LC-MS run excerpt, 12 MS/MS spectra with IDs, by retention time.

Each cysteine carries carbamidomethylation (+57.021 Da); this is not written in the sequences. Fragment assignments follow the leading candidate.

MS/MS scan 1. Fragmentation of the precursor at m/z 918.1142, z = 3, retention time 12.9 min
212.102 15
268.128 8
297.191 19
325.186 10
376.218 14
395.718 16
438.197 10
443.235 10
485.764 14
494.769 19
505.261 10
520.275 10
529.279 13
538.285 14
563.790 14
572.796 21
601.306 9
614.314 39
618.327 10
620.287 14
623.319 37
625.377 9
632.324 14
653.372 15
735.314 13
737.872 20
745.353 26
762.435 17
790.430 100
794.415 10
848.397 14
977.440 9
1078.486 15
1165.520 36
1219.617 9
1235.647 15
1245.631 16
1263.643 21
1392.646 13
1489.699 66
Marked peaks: 376.218 (y3 +TQK), 505.261 (y4 +E), 620.287 (y5 +D), 735.314 (y6 +D), 848.397 (y7 +L), 977.440 (y8 +E), 1078.486 (y9 +T), 1165.520 (y10 +S), 1392.646 (y13 +GGI), 1489.699 (y14 +P), 745.353 (y14(2+)), 443.235 (b5), 653.372 (b7 +PI), 790.430 (b8 +H), 395.718 (b8(2+)), 494.769 (b10(2+) +PT), 538.285 (b11(2+) +S), 1263.643 (b13 +ST), 632.324 (b13(2+)), 737.872 (b16(2+) +PGG), 794.415 (b17(2+) +I), 212.102 (b3-H2O), 485.764 (b10-H2O(2+)), 529.279 (b11-H2O(2+)), 572.796 (b12-H2O(2+)), 1245.631 (b13-H2O), 623.319 (b13-H2O(2+)), 625.377 (a7), 762.435 (a8), 1235.647 (a13), 325.186 (internal-PGGI)
Putative peptide: ATGGRPIHPTSSTPGGISTELDDETQK
Estimated probability: 99%
Share of listed intensity explained: 83%
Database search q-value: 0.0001
Taxon: Methanothermobacter thermautotrophicus

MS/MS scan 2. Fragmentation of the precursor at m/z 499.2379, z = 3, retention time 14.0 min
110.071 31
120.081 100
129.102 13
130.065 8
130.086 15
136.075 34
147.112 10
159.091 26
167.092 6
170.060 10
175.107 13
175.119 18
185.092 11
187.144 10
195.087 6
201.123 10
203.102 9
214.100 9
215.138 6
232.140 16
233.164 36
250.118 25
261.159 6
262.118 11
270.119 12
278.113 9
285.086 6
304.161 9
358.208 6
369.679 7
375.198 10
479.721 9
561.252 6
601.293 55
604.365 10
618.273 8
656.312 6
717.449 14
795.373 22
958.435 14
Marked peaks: 175.119 (y1 +R), 304.161 (y2 +E), 201.123 (b2 +IS), 601.293 (b5 +RDE), 120.081 (imm F)
Putative peptide: ISRDELFTDDER
Estimated probability: 90%
Share of listed intensity explained: 30%
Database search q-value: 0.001
Taxon: Acetivibrio thermocellus

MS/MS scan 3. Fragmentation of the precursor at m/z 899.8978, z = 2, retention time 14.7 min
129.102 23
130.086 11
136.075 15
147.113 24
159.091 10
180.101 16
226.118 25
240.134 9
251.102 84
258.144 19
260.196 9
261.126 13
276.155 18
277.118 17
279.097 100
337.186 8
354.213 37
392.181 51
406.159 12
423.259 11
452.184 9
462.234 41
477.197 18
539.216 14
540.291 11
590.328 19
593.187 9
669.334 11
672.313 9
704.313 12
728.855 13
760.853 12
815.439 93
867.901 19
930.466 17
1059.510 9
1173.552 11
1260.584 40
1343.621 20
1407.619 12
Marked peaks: 147.113 (y1 +K), 276.155 (y2 +E), 462.234 (y3 +W), 590.328 (y4 +K), 815.439 (y6 +PQ), 930.466 (y7 +D), 1059.510 (y8 +E), 1173.552 (y9 +N), 1260.584 (y10 +S), 1407.619 (y11 +M[+15.9949]), 704.313 (y11(2+)), 760.853 (y12(2+) +L), 279.097 (b2 +DY), 392.181 (b3 +L), 539.216 (b4 +M[+15.9949]), 129.102 (y1-H2O), 130.086 (y1-NH3), 258.144 (y2-H2O), 1343.621 (y11-CH4SO), 672.313 (y11-CH4SO(2+)), 728.855 (y12-CH4SO(2+)), 251.102 (a2), 867.901 (parent-CH4SO(2+)), 226.118 (internal-PQ), 261.126 (internal-LM[+15.9949]), 354.213 (internal-PQK), 540.291 (internal-PQKW), 669.334 (internal-PQKWE), 136.075 (imm Y), 159.091 (imm W)
Putative peptide: DYLM[+15.9949]SNEDPQKWEK
Estimated probability: 99%
Share of listed intensity explained: 87%
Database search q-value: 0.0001
Taxon: Thermoclostridium stercorarium

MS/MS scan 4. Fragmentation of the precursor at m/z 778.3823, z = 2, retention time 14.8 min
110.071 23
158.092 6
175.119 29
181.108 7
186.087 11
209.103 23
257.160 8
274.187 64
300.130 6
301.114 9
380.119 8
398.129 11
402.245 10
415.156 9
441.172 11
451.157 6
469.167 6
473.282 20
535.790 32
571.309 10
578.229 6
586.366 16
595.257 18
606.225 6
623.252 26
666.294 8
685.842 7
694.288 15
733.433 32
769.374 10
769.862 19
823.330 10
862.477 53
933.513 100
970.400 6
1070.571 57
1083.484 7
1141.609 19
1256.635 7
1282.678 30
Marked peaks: 175.119 (y1 +R), 274.187 (y2 +V), 402.245 (y3 +Q), 473.282 (y4 +A), 586.366 (y5 +L), 733.433 (y6 +F), 862.477 (y7 +E), 933.513 (y8 +A), 1070.571 (y9 +H), 535.790 (y9(2+)), 1141.609 (y10 +A), 571.309 (y10(2+)), 1256.635 (y11 +D), 685.842 (y12(2+) +N), 186.087 (b3 +GGA), 300.130 (b4 +N), 415.156 (b5 +D), 623.252 (b7 +AH), 694.288 (b8 +A), 823.330 (b9 +E), 970.400 (b10 +F), 1083.484 (b11 +L), 257.160 (y2-NH3), 398.129 (b5-NH3), 469.167 (b6-NH3), 606.225 (b7-NH3), 158.092 (a3), 595.257 (a7), 666.294 (a8), 769.374 (parent-H2O(2+)), 769.862 (parent-NH3(2+)), 181.108 (internal-AH-CO), 209.103 (internal-AH), 301.114 (internal-AND), 110.071 (imm H)
Putative peptide: GGANDAHAEFLAQVR
Estimated probability: 99%
Share of listed intensity explained: 92%
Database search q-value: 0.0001
Taxon: Coprothermobacter proteolyticus

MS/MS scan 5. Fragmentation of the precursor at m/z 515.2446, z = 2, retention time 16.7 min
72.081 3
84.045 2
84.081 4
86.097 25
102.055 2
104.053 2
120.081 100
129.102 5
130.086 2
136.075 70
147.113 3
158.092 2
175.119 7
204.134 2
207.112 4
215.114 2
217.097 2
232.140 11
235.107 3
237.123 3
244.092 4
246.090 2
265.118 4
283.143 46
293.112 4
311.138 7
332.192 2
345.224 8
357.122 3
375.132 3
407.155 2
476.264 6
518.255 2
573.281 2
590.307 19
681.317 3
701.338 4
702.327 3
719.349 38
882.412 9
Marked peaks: 175.119 (y1 +R), 232.140 (y2 +G), 345.224 (y3 +I), 476.264 (y4 +M), 590.307 (y5 +N), 719.349 (y6 +E), 882.412 (y7 +Y), 311.138 (b2 +FY), 158.092 (y1-NH3), 215.114 (y2-NH3), 573.281 (y5-NH3), 701.338 (y6-H2O), 702.327 (y6-NH3), 283.143 (a2), 244.092 (internal-EN), 246.090 (internal-NM), 265.118 (internal-YE-CO), 293.112 (internal-YE), 357.122 (internal-ENM-H2O), 375.132 (internal-ENM), 407.155 (internal-YEN), 84.045 (imm E-H2O), 86.097 (imm L/I), 102.055 (imm E), 104.053 (imm M), 120.081 (imm F), 136.075 (imm Y)
Putative peptide: FYENMIGR
Estimated probability: 99%
Share of listed intensity explained: 91%
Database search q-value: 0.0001
Taxon: Coprothermobacter proteolyticus

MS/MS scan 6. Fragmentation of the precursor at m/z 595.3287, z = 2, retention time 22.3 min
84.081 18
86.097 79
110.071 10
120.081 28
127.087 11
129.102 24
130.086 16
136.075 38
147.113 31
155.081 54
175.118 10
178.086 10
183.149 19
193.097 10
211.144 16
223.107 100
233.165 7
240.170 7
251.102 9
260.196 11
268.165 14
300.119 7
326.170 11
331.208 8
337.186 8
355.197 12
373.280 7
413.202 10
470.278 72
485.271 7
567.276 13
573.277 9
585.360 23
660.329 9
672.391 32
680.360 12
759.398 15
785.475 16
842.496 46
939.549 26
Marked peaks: 147.113 (y1 +K), 260.196 (y2 +I), 373.280 (y3 +I), 585.360 (y5 +PD), 672.391 (y6 +S), 785.475 (y7 +I), 842.496 (y8 +G), 939.549 (y9 +P), 470.278 (y9(2+)), 251.102 (b2 +SY), 129.102 (y1-H2O), 130.086 (y1-NH3), 223.107 (a2), 127.087 (internal-PG-CO), 155.081 (internal-PG), 268.165 (internal-PGI), 300.119 (internal-SPD), 326.170 (internal-PDI), 355.197 (internal-PGIS), 413.202 (internal-ISPD), 567.276 (internal-PGISPD), 84.081 (imm K-NH3), 86.097 (imm L/I), 136.075 (imm Y)
Putative peptide: SYPGISPDIIK
Estimated probability: 99%
Share of listed intensity explained: 79%
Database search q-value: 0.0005
Taxon: Methanothermobacter thermautotrophicus

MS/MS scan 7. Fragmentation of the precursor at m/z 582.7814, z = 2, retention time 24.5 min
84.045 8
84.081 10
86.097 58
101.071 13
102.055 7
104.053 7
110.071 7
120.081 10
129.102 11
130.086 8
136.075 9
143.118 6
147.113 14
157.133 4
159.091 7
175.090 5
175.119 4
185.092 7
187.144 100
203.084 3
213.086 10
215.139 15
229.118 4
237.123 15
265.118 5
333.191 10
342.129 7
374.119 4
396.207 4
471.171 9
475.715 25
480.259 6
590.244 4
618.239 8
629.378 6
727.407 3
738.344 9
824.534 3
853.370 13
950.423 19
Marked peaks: 147.113 (y1 +K), 333.191 (y2 +W), 480.259 (y3 +F), 738.344 (y5 +EE), 853.370 (y6 +D), 950.423 (y7 +P), 475.715 (y7(2+)), 215.139 (b2 +TL), 129.102 (y1-H2O), 130.086 (y1-NH3), 187.144 (a2), 185.092 (internal-PD-CO), 213.086 (internal-PD), 342.129 (internal-PDE), 374.119 (internal-DEE), 471.171 (internal-PDEE), 618.239 (internal-PDEEF), 84.045 (imm E-H2O), 84.081 (imm K-NH3), 86.097 (imm L/I), 102.055 (imm E), 120.081 (imm F), 159.091 (imm W)
Putative peptide: TLPDEEFWK
Estimated probability: 99%
Share of listed intensity explained: 78%
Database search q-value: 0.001

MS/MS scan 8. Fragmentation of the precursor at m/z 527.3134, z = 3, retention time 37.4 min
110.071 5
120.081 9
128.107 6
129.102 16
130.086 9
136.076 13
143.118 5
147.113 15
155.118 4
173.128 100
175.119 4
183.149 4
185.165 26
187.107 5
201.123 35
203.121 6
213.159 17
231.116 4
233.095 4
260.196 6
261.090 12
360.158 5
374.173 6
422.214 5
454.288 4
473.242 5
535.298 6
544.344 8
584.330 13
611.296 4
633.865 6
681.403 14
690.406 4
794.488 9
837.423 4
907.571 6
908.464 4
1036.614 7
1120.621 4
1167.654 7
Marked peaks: 147.113 (y1 +K), 260.196 (y2 +I), 544.344 (y5 +NVA), 681.403 (y6 +H), 794.488 (y7 +I), 907.571 (y8 +L), 454.288 (y8(2+)), 1036.614 (y9 +E), 1167.654 (y10 +M), 584.330 (y10(2+)), 633.865 (y11(2+) +V), 690.406 (y12(2+) +L), 201.123 (b2 +TV), 129.102 (y1-H2O), 130.086 (y1-NH3), 173.128 (a2), 185.165 (internal-VL-CO), 203.121 (internal-VM-CO), 213.159 (internal-VL), 231.116 (internal-VM), 233.095 (internal-ME-CO), 261.090 (internal-ME), 360.158 (internal-VME), 374.173 (internal-MEL), 422.214 (internal-HNVA), 473.242 (internal-LVME), 110.071 (imm H)
Putative peptide: TVLVMELIHNVAIK
Estimated probability: 99%
Share of listed intensity explained: 83%
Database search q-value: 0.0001
Taxon: Coprothermobacter proteolyticus

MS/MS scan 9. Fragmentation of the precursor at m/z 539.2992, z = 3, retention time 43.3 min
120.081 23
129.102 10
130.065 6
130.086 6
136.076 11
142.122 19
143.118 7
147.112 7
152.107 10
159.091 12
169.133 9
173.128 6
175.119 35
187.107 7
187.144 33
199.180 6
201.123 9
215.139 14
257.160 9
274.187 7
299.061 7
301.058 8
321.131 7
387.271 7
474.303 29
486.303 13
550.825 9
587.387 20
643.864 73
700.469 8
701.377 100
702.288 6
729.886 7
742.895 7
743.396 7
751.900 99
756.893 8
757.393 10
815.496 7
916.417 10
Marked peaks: 175.119 (y1 +R), 274.187 (y2 +V), 387.271 (y3 +I), 474.303 (y4 +S), 587.387 (y5 +L), 700.469 (y6 +I), 815.496 (y7 +D), 486.303 (y8(2+) +R), 550.825 (y9(2+) +E), 643.864 (y10(2+) +W), 701.377 (y11(2+) +D), 751.900 (y12(2+) +T), 215.139 (b2 +LT), 916.417 (b7), 257.160 (y2-NH3), 742.895 (y12-H2O(2+)), 187.144 (a2), 173.128 (internal-LS-CO), 201.123 (internal-LS), 159.091 (imm W), 743.396 (y12-H2O(2+) iso1)
Putative peptide: LTDWERDILSIVR
Estimated probability: 99%
Share of listed intensity explained: 75%
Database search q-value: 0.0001
Taxon: Acetivibrio thermocellus

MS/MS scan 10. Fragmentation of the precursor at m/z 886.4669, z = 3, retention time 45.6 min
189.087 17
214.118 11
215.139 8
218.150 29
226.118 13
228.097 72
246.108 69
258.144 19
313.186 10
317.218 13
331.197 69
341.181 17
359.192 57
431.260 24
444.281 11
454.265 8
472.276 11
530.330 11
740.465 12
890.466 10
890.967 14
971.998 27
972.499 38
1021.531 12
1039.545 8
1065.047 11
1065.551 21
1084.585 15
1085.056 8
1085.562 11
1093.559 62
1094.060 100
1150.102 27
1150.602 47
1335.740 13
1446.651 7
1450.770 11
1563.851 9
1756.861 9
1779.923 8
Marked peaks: 218.150 (y2 +AK), 317.218 (y3 +V), 431.260 (y4 +N), 530.330 (y5 +V), 740.465 (y7 +PI), 1335.740 (y11), 1450.770 (y12 +D), 1563.851 (y13 +I), 1779.923 (y15 +SE), 890.466 (y15(2+)), 971.998 (y16(2+) +Y), 1021.531 (y17(2+) +V), 1065.047 (y18(2+) +S), 1093.559 (y19(2+) +G), 1150.102 (y20(2+) +I), 189.087 (b2 +TS), 246.108 (b3 +G), 359.192 (b4 +L), 472.276 (b5 +I), 228.097 (b3-H2O), 341.181 (b4-H2O), 454.265 (b5-H2O), 331.197 (a4), 444.281 (a5), 214.118 (internal-VN), 258.144 (internal-SGL), 313.186 (internal-VNV), 890.967 (y15(2+) iso1), 972.499 (y16(2+) iso1), 1065.551 (y18(2+) iso1), 1094.060 (y19(2+) iso1), 1150.602 (y20(2+) iso1)
Putative peptide: TSGLIGSVYSEIDYFREPIVNVAK
Estimated probability: 99%
Share of listed intensity explained: 92%
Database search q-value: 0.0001
Taxon: Methanothermobacter thermautotrophicus

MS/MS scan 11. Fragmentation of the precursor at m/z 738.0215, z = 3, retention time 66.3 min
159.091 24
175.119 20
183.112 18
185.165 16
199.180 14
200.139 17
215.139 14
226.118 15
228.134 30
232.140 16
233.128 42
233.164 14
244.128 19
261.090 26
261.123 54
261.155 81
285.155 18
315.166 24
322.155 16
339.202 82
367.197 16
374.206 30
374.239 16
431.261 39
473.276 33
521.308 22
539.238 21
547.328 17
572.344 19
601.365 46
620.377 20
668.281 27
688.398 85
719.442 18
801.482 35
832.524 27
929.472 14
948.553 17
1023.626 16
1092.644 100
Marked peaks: 261.155 (y2 +NK), 374.239 (y3 +I), 431.261 (y4 +G), 601.365 (y6 +GL), 688.398 (y7 +S), 801.482 (y8 +L), 948.553 (y9 +F), 244.128 (y2-NH3), 322.155 (a2), 228.134 (internal-GLG), 285.155 (internal-GIN), 315.166 (internal-SGLG), 159.091 (imm W)
Putative peptide: WYEGYTGFMEFLSGLGINK
Estimated probability: 90%
Share of listed intensity explained: 38%
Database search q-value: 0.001
Taxon: Acetivibrio thermocellus

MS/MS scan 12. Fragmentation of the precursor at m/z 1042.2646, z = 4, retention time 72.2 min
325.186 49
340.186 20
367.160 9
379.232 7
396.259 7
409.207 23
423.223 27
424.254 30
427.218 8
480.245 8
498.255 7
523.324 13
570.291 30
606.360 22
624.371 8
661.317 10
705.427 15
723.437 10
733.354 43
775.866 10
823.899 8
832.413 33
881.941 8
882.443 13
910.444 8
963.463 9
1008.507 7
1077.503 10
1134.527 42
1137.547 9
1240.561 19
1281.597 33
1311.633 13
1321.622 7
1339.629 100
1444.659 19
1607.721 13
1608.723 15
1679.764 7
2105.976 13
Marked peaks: 423.223 (y3 +FEK), 570.291 (y4 +F), 733.354 (y5 +Y), 963.463 (y7 +MV), 1077.503 (y8 +N), 1134.527 (y9 +G), 1281.597 (y10 +F), 1444.659 (y11 +Y), 1607.721 (y12 +Y), 910.444 (b9), 1240.561 (b13), 1339.629 (b14 +V), 775.866 (b16(2+) +PN), 881.941 (b18(2+) +LV), 1321.622 (b14-H2O), 661.317 (b14-H2O(2+)), 823.899 (b17-NH3(2+)), 882.443 (a9), 1311.633 (a14), 325.186 (internal-PNL), 340.186 (internal-PEL), 424.254 (internal-VPNL), 427.218 (internal-TVPE), 498.255 (internal-PELSA), 523.324 (internal-PNLVV), 624.371 (internal-PNLVVT), 1608.723 (y12 iso1)
Putative peptide: AMEGTVLAHTDGGVPNLVVTVPELSAYYFGNMVYFFEK
Estimated probability: 90%
Share of listed intensity explained: 77%
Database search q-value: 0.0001
Taxon: Acetivibrio thermocellus

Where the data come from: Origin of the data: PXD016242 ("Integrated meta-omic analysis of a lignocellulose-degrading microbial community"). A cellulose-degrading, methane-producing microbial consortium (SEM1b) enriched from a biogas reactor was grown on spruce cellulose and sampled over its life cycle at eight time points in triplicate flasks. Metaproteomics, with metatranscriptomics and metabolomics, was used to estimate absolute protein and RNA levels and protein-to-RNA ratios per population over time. Digested with trypsin. Measured on Q Exactive (HCD).